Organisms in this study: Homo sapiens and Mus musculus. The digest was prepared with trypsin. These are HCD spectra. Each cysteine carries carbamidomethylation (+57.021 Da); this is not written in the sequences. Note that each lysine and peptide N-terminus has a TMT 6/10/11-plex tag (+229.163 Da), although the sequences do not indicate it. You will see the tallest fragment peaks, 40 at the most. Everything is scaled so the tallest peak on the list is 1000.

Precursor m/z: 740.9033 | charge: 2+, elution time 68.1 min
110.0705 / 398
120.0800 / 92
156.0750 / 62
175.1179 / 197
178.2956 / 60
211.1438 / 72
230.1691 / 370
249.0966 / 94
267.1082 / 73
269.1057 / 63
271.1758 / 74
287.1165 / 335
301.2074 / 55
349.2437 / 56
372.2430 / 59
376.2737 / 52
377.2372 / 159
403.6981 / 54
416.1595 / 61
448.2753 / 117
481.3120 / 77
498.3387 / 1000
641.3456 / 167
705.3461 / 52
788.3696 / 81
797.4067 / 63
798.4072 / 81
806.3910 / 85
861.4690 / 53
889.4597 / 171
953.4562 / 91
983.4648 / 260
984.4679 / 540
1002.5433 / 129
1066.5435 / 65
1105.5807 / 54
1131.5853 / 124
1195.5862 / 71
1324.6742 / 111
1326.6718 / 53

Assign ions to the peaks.
175.12 (y1), 498.34 (y4), 377.24 (b1), 448.28 (b2), 797.41 (b5), 983.46 (b7), 271.18 (y2-NH3), 481.31 (y4-NH3), 349.24 (a1), 120.08 (immonium F), 230.17 (intact tag)

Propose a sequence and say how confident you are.
1. FAYGEADPLIR (very strong, 99%)

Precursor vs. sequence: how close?
Theoretical m/z = 740.9035, thus error = -0.3 ppm.

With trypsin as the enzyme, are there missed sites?
None present.